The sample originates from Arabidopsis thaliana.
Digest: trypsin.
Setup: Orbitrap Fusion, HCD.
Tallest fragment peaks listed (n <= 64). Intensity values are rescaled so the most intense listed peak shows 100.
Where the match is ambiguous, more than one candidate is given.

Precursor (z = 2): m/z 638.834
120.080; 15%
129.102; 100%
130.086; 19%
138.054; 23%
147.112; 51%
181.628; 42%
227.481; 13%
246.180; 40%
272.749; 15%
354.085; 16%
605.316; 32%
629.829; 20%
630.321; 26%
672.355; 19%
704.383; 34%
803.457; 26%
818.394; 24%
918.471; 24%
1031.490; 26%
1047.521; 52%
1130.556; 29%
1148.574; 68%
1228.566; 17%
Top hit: KTEDVVTEEVK, confident
Molecular formula: C54H93N13O22; Calculated mass: 1275.6558 Da; Explained intensity: 77%; Backbone bonds with an ion: 8 of 10; Measured neutral mass: 1275.653 Da; Order taken from the database: T7-E9
Fragment assignments:
y1-H2O: 129.102
y1-NH3: 130.086
y1: 147.112
y2: 246.180
y5: 605.316
prec-H2O++: 629.829
prec-NH3++: 630.321
b6: 672.355
y6: 704.383
y7: 803.457
y8: 918.471
b9: 1031.490
y9: 1047.521
b10: 1130.556
y10: 1148.574